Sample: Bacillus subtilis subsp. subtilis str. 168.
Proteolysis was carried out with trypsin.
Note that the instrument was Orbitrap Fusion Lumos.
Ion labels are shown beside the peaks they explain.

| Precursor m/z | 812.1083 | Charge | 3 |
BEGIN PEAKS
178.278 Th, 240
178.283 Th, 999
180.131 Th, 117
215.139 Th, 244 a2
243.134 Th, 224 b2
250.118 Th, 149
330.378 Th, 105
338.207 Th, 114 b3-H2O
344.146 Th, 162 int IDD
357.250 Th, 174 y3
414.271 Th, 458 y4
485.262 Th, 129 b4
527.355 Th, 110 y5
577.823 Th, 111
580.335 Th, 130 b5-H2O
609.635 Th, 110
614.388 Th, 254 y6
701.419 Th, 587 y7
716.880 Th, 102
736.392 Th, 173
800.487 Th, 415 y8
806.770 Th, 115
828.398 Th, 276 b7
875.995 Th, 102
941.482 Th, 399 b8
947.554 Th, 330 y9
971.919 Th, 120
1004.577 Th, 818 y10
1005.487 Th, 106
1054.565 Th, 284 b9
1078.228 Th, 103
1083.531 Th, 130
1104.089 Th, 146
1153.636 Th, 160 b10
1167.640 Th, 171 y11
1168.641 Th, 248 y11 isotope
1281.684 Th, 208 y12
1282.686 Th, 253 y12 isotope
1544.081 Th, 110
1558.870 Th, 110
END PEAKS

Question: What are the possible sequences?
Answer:
* EILEIDDLIVNYGFVSSLGPIK [99%]

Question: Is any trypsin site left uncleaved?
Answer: None.